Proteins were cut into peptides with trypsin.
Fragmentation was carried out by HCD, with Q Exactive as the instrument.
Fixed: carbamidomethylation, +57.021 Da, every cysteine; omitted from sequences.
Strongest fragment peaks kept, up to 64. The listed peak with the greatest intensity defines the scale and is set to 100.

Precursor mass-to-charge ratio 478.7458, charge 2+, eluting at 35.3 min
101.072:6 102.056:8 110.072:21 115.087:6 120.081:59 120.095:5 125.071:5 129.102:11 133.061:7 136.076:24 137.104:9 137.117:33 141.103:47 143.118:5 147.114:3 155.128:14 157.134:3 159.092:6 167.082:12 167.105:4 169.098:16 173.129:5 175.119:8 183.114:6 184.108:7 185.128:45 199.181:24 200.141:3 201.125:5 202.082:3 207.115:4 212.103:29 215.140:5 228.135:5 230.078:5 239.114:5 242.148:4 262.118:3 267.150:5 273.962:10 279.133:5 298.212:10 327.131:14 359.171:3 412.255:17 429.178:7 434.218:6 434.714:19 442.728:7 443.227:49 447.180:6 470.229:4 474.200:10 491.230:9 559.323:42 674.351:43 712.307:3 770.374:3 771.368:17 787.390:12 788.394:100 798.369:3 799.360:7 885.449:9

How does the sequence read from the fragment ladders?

The neutral mass is 955.477 Da for the 2+ precursor at m/z 478.7458.

Reading from the C-terminal end, the y series starts at water plus a proton (19.018):
y1 185.128: +166.110 = R(+10.01)
y2 298.212: +113.084 = L/I
y3 412.255: +114.043 = N
y4 559.323: +147.068 = F
y5 674.351: +115.028 = D
y6 788.394: +114.043 = N
y7 885.449: +97.055 = P
Whole peptide (MH+) minus the last y ion: 71.04 = A

APNDFNLR(+10), calculated mass 955.475 Da, is the peptide that was matched. The mass differences alone cannot distinguish L from I.

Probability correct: 99%
Interpreted peaks:
185.128 y1
298.212 y2
412.255 y3
559.323 y4
674.351 y5
788.394 y6
885.449 y7
443.227 y7²⁺
169.098 b2
771.368 y6-NH3
434.218 y7-H2O²⁺
434.714 y7-NH3²⁺
141.103 a2
470.229 parent-NH3²⁺
184.108 internal PN-CO
200.141 internal NL-CO
202.082 internal ND-CO
212.103 internal PN
228.135 internal NL
230.078 internal ND
262.118 internal FN
327.131 internal PND
474.200 internal PNDF
120.081 F immonium